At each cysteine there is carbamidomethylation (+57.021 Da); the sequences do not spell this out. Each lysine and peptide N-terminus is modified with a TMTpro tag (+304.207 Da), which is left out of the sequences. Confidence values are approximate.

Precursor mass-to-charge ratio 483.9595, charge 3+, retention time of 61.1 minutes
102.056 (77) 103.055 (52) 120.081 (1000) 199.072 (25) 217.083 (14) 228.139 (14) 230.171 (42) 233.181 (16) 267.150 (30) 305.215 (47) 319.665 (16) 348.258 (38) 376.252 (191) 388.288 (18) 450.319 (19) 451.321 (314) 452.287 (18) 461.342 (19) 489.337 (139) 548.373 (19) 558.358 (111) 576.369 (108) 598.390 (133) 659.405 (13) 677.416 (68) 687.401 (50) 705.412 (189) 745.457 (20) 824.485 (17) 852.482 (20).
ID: ALSEFFK, very strong
Modified residues: only the fixed ones
Calculated monoisotopic mass: 1448.8524 Da
Precursor error: +2.9 ppm
Matched intensity: 92%
Cleavages seen: 6 of 6
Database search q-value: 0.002
Source protein: Isoform 8 of Filamin-B (FLNB, O75369-8)
Protein positions: 1478-1484
Protein's organism: Homo sapiens
Order not fixed by the main ion series: none
Fragment annotation: 120.081 imm. F | 451.321 y1+ | 376.252 b1+ | 705.412 b4+ | 489.337 b2+ | 598.390 y2+ | 558.358 b3-H2O+ | 576.369 b3+ | 102.056 imm. E | 677.416 a4+ | 687.401 b4-H2O+ | 305.215 whole tag | 348.258 a1+ | 199.072 int SE-H2O | 745.457 y3+ | 852.482 b5+ | 548.373 a3+ | 461.342 a2+ | 824.485 a5+ | 217.083 int SE

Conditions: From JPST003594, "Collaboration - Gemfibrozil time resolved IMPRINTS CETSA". Organism(s): Homo sapiens. Sample conditions: strain: PC3; fraction: 18. Proteins were subjected to digestion with trypsin. Peptides were fragmented with HCD and the spectra were recorded on Q Exactive.